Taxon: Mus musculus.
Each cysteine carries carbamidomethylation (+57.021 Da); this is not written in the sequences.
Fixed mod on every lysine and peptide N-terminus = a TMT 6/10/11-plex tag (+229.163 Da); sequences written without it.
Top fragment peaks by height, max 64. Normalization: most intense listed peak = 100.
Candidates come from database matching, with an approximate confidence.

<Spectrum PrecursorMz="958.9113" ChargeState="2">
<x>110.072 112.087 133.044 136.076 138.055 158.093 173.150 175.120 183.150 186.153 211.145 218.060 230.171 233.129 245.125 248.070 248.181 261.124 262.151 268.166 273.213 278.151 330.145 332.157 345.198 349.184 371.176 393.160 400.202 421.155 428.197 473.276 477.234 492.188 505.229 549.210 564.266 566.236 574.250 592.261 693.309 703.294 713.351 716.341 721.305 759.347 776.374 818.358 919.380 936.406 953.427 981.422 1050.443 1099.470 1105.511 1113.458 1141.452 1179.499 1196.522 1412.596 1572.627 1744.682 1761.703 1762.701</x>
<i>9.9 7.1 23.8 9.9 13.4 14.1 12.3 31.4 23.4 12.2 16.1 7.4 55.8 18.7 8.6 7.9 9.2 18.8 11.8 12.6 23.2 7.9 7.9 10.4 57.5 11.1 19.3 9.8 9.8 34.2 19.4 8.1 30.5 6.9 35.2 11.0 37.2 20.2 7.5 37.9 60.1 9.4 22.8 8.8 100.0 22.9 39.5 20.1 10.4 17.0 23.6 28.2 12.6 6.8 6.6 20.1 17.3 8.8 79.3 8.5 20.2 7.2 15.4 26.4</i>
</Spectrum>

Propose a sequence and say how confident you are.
{"N[+0.9840]CSEPYCPLGCSSR": "very high"}

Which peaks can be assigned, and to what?
175.12 y1; 262.15 y2; 349.18 y3; 566.24 y5; 776.37 y7; 936.41 y8; 1099.47 y9; 1196.52 y10; 1412.60 y12; 1572.63 y13; 345.20 b1; 505.23 b2; 592.26 b3; 721.31 b4; 818.36 b5; 981.42 b6; 1141.45 b7; 158.09 y1-17; 245.13 y2-17; 332.16 y3-17; 492.19 y4-17; 549.21 y5-17; 759.35 y7-17; 919.38 y8-17; 1179.50 y10-17; 574.25 b3-18; 703.29 b4-18; 477.23 a2; 564.27 a3; 693.31 a4; 953.43 a6; 1113.46 a7; 183.15 internal PL-28; 211.15 internal PL; 218.06 internal GC; 233.13 internal PY-28; 248.07 internal CS; 261.12 internal PY; 268.17 internal PLG; 371.18 internal CPL; 421.16 internal PYC; 428.20 internal CPLG; 112.09 imm R-17; 133.04 imm C(cam); 136.08 imm Y; 230.17 cleaved tag

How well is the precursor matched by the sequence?
Referenced to the computed m/z of 958.9106, the error is +0.8 ppm.